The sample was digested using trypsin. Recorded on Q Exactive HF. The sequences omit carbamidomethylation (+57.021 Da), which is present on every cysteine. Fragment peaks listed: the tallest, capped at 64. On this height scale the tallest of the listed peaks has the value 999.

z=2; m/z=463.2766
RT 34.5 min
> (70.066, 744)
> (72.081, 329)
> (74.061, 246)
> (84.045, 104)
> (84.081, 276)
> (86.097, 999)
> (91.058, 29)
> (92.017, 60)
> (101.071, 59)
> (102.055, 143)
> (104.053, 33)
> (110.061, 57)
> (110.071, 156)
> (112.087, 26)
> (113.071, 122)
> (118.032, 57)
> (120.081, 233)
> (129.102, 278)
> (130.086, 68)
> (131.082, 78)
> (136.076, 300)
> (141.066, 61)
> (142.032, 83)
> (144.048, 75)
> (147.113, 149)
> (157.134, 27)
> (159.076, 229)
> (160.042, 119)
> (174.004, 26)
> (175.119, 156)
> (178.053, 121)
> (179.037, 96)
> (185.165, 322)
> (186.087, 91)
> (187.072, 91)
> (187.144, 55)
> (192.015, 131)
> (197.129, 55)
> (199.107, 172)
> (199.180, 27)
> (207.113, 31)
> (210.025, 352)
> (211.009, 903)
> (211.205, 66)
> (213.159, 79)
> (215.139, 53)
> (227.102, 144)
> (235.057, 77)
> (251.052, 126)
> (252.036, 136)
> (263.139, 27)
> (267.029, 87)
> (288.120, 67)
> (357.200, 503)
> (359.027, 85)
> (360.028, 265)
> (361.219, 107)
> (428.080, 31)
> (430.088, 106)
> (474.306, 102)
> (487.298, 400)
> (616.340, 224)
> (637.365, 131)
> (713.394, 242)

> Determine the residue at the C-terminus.
R, arginine.

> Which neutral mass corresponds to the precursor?
Applying (m/z − 1.00728) × 2 yields 924.539 Da.

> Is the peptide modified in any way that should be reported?
No, nothing to report.

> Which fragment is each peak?
175.12 y1 +R; 487.30 y5; 616.34 y6 +E; 713.39 y7 +P; 357.20 y7++; 213.16 b2 +LV; 185.17 a2; 70.07 immonium P; 72.08 immonium V; 84.05 immonium E-H2O; 86.10 immonium L/I; 102.06 immonium E; 112.09 immonium R-NH3

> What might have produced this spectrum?
LVPEGIAAR - 0.90

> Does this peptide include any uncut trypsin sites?
No.

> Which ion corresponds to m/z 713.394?
Peak at m/z 713.394, assigned y7: the last 7 residues (PEGIAAR), charge 1+.

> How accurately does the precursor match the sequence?
The calculated value is m/z 463.2769, and the resulting error is -0.7 ppm.